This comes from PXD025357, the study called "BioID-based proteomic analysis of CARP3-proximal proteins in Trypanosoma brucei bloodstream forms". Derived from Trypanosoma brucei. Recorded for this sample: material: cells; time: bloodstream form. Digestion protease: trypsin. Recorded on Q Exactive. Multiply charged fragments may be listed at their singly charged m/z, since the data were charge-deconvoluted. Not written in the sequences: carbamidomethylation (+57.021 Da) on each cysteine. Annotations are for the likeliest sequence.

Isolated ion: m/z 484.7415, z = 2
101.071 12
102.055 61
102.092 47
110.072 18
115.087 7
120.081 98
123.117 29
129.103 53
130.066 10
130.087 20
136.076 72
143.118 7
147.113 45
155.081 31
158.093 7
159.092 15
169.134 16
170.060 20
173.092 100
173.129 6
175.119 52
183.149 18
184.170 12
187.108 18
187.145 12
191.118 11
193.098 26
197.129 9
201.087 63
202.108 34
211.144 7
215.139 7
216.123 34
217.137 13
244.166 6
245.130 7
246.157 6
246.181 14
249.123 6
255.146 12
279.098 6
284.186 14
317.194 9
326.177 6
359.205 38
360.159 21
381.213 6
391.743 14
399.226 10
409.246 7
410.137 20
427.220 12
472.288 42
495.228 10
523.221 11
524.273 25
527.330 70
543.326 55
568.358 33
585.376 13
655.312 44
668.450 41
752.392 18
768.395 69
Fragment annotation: 102.055 (imm. E), 129.103 (y1-H2O), 130.087 (y1-NH3), 136.076 (imm. Y), 147.113 (y1), 173.092 (a2), 201.087 (b2), 246.181 (y2), 360.159 (LMD internal), 409.246 (y3), 410.137 (MDY internal), 523.221 (LMDY internal), 524.273 (y4), 655.312 (y5), 768.395 (y6)
ID: AELMDYVK - very high, 99%
Mods: none | Bond coverage: 6 of 7 | Protein match: Malic enzyme (Tb11.02.3120, Q385M4) | Species: Trypanosoma brucei | Measured neutral mass: 967.468 Da